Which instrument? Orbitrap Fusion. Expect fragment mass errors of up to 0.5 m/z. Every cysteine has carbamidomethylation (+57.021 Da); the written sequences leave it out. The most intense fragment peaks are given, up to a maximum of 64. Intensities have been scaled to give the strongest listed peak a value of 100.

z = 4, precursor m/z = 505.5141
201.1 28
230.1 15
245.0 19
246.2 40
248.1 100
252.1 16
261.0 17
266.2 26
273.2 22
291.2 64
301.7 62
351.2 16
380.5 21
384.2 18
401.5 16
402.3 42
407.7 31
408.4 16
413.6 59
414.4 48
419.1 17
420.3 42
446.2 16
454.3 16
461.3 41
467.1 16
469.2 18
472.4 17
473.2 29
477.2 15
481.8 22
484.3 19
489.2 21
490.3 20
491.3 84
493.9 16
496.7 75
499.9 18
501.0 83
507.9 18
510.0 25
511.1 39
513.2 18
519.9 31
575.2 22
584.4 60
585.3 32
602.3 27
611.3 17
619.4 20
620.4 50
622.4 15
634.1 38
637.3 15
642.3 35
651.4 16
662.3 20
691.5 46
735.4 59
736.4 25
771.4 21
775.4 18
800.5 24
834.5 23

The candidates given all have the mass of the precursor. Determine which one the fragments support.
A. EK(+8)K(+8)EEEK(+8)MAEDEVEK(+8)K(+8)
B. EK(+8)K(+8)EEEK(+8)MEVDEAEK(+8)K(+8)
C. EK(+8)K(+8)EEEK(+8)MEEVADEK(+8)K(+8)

It's B: EK(+8)K(+8)EEEK(+8)MEVDEAEK(+8)K(+8). Count the b and y ions that match: 13 for A, 17 for B and 12 for C.

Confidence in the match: 99%
Peak identities:
  291.2 y2
  420.3 y3
  491.3 y4
  246.2 y4(2+)
  620.4 y5
  735.4 y6
  834.5 y7
  266.2 b2
  402.3 b3
  273.2 y2-H2O
  602.3 y5-H2O
  771.4 b6-H2O
  800.5 b13(2+) or y13-H2O(2+)
  501.0 precursor-H2O(4+)
  736.4 y6 M+1